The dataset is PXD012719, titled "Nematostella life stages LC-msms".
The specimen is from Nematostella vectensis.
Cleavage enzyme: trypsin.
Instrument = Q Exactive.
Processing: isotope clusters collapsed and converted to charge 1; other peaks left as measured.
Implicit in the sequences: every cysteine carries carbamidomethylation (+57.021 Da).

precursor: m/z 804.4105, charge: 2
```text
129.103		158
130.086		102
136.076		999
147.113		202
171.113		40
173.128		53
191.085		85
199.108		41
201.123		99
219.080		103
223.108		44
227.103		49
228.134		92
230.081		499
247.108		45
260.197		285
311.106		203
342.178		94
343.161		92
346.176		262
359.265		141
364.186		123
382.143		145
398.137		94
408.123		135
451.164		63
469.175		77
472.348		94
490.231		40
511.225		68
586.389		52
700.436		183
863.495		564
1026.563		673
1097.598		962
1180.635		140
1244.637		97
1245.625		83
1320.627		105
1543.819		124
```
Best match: LSYM[Oxidation]AYYNNLVLK
Estimated probability: 99%
Alternatives: nothing close
Mods: oxidation on M4
Chemical formula: C75H114N16O21S
Monoisotopic mass: 1606.8065 Da
Precursor error: -0.0 ppm
Intensity explained: 82%
Bond coverage: 11 of 12
Protein: Vitellogenin (NEMVEDRAFT_v1g205229, A7S177)
Protein positions: 677-689
Observed mass: 1606.806 Da
Order not shown by the fragments: L1-S2
Assigned peaks: y1 at 147.113, y2 at 260.197, y3 at 359.265, y4 at 472.348, y5 at 586.389, y6 at 700.436, y7 at 863.495, y8 at 1026.563, y9 at 1097.598, y10 at 1244.637, b2 at 201.123, b3 at 364.186, b4 at 511.225, y1-H2O at 129.103, y1-NH3 at 130.086, y10-CH4SO at 1180.635, b3-H2O at 346.176, a2 at 173.128, M[Oxidation]A-CO internal at 191.085, M[Oxidation]A internal at 219.080, NL internal at 228.134, YM[Oxidation] internal at 311.106, NNL internal at 342.178, YM[Oxidation]A internal at 382.143, SYM[Oxidation] internal at 398.137, SYM[Oxidation]A internal at 469.175, Y immonium at 136.076